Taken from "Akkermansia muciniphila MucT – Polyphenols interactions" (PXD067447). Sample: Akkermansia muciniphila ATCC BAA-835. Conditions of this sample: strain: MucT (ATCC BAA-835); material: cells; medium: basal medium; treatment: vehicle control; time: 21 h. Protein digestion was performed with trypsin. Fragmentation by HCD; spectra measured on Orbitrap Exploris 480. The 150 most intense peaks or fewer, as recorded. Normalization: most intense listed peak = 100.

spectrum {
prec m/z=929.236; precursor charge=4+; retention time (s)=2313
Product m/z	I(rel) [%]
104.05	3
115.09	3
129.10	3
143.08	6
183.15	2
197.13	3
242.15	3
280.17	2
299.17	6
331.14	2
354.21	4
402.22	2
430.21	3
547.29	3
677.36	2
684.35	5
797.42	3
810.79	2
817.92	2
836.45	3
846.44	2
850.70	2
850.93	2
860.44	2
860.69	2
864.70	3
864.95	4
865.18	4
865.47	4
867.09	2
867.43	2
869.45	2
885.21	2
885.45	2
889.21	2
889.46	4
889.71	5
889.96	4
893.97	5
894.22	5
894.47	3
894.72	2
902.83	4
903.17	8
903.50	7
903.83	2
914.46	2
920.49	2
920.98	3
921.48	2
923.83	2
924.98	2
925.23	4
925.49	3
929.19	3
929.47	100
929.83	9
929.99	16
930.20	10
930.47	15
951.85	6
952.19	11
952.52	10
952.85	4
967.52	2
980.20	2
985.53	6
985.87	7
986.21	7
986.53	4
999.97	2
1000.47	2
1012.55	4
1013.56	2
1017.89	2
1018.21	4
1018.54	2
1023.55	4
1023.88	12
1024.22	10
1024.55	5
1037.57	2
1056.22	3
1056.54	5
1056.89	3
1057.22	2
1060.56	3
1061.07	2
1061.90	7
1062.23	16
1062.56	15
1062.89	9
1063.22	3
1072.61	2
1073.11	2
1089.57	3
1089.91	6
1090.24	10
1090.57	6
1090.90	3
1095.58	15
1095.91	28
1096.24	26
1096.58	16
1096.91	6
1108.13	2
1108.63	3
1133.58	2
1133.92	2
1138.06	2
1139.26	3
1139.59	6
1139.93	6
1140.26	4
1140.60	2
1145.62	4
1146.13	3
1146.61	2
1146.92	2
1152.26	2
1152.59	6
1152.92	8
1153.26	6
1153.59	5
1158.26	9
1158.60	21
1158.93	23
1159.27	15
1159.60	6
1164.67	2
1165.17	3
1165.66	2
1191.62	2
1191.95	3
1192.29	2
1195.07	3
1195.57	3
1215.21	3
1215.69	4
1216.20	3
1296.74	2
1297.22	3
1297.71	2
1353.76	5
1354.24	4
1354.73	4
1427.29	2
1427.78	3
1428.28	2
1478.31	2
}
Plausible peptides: {"AAVGMTDNTFNYTLAALRLSHIANGVSKLHGEVSR": "high, 99%"}
Elemental formula: C161H261N49O50S
Calculated mass: 3712.9108 Da
Explained intensity: 52%
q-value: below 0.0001
Protein's organism: Akkermansia muciniphila
Observed mass: 3712.915 Da
Stretches of unproven order: A16-I22, A23-V26, S27-K28, G31-R35
Peak labels: imm M 104.05, a2 115.09, b2 143.08, b3 242.15, b4 299.17, a5 402.22, b5 430.21, y5 547.29, y13^2 677.36, y6 684.35, y7 797.42, y17-NH3^2 893.97, y17-NH3^2 M+1 894.47, y25^3 902.83, y25^3 M+1 903.17, y25^3 M+2 903.50, y25^3 M+3 903.83, p-NH3^4 924.98, p-NH3^4 M+1 925.23, y26^3 951.85, y26^3 M+1 952.19, y26^3 M+2 952.52, y26^3 M+3 952.85, y27^3 985.53, y27^3 M+1 985.87, y27^3 M+2 986.21, y27^3 M+3 986.53, y9 1012.55, y9 M+1 1013.56, y28^3 1023.55, y28^3 M+1 1023.88, y28^3 M+2 1024.22, y28^3 M+3 1024.55, b30^3 1056.54, y29^3 1061.90, y29^3 M+1 1062.23, y29^3 M+2 1062.56, y29^3 M+3 1062.89, y20^2 1072.61, y20^2 M+1 1073.11, y30^3 1095.58, y30^3 M+1 1095.91, y30^3 M+2 1096.24, y30^3 M+3 1096.58, y21^2 1108.13, y21^2 M+1 1108.63, y31^3 1139.26, y31^3 M+1 1139.59, y31^3 M+2 1139.93, y31^3 M+3 1140.26, y32^3 1158.26, y32^3 M+1 1158.60, y32^3 M+2 1158.93, y32^3 M+3 1159.27, y22^2 1164.67, y22^2 M+1 1165.17, y22^2 M+2 1165.66, y23^2 1215.21, y24^2 1296.74, y25^2 1353.76, y26^2 1427.29, y26^2 M+1 1427.78, y26^2 M+2 1428.28